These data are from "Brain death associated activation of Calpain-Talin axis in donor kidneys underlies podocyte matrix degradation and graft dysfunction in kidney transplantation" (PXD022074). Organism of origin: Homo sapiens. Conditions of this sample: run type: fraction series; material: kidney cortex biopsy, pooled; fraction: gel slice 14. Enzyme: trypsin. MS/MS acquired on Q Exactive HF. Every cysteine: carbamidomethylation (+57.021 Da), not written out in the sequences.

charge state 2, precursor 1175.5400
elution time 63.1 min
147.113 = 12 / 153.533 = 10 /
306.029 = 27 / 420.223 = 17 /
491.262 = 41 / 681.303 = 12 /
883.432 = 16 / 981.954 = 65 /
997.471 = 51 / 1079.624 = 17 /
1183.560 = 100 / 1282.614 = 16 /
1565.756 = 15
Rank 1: WNSPGEGGPWVWNTYQACLK, 90%
Share of listed intensity explained: 83% | Bonds covered: 9 of 19 | Protein: Hydroxyproline dehydrogenase (PRODH2, Q9UF12) | Protein's organism: Homo sapiens
Ions assigned: 147.113 -> y1; 420.223 -> y3; 491.262 -> y4; 883.432 -> y7; 981.954 -> y17²⁺; 997.471 -> y8; 1183.560 -> y9; 1282.614 -> y10; 1565.756 -> y12